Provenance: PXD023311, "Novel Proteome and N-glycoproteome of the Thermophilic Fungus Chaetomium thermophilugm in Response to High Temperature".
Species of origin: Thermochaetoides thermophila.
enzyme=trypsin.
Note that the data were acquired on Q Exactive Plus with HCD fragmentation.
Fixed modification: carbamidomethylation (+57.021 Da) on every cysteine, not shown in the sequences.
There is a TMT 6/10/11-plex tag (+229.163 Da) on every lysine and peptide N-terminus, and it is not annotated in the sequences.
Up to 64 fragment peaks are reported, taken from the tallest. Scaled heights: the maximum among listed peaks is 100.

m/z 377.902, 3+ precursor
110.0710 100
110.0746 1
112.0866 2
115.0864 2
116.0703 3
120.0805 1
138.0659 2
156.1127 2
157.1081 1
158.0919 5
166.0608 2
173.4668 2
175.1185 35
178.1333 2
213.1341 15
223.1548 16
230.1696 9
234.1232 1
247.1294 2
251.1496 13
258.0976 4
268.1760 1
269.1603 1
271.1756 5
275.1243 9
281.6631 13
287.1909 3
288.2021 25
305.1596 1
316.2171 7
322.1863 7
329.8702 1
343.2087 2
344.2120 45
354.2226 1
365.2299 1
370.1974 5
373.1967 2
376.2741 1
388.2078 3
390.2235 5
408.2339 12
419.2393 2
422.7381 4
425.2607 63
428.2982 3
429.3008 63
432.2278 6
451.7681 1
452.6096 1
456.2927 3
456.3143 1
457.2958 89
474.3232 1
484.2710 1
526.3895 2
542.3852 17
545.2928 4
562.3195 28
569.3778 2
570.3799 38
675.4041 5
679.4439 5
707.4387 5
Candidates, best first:
1) GGLLHHIR	0.99
Molecular formula: C48[13C]4H87N16[15N]O11
Calculated mass: 1130.6876 Da
Cleavages seen: 7 of 7
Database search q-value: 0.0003
Measured neutral mass: 1130.684 Da
Fragment annotation:
- immonium H, 110.0710
- immonium R-17, 112.0866
- y1-18, 157.1081
- y1-17, 158.0919
- y1, 175.1185
- y3^2, 213.1341
- int. LH-28, 223.1548
- whole tag, 230.1696
- int. HH-28, 247.1294
- int. LH, 251.1496
- y2-17, 271.1756
- int. HH, 275.1243
- y4^2, 281.6631
- b1, 287.1909
- y2, 288.2021
- a2, 316.2171
- b2, 344.2120
- b5^2, 354.2226
- int. LHH, 388.2078
- y3-17, 408.2339
- y3, 425.2607
- a3, 429.3008
- b3, 457.2958
- a4, 542.3852
- y4-17, 545.2928
- y4, 562.3195
- b4, 570.3799
- y5, 675.4041
- a5, 679.4439
- b5, 707.4387